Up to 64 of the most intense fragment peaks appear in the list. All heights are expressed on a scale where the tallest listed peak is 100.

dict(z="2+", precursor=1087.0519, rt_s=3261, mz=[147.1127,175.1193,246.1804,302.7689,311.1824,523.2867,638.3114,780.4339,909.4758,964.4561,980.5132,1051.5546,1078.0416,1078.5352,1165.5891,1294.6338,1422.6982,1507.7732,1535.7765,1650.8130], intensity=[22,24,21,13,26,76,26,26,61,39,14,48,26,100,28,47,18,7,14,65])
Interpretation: GPRPTATVEAANEQLDNYVK
Confidence: 99%
Theoretical neutral mass: 2172.0811 Da | Error: +3.7 ppm | Cleavages seen: 12 of 19 | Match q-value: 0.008 | Termini: one end was not made by the enzyme
Fragment annotation: y1 at 147.1127 | y2 at 246.1804 | y4 at 523.2867 | y5 at 638.3114 | b3 at 311.1824 | b8 at 780.4339 | b9 at 909.4758 | b10 at 980.5132 | b11 at 1051.5546 | b12 at 1165.5891 | b13 at 1294.6338 | b14 at 1422.6982 | b15 at 1535.7765 | b16 at 1650.8130 | b18^2 at 964.4561 | a15 at 1507.7732 | parent-H2O^2 at 1078.0416 | parent-NH3^2 at 1078.5352

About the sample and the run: Sample details: organism: Homo sapiens (ancient); material: dental calculus; extract: demineralized, SP3 protein extraction. Peptides were generated by digestion with trypsin. Instrument: Q Exactive.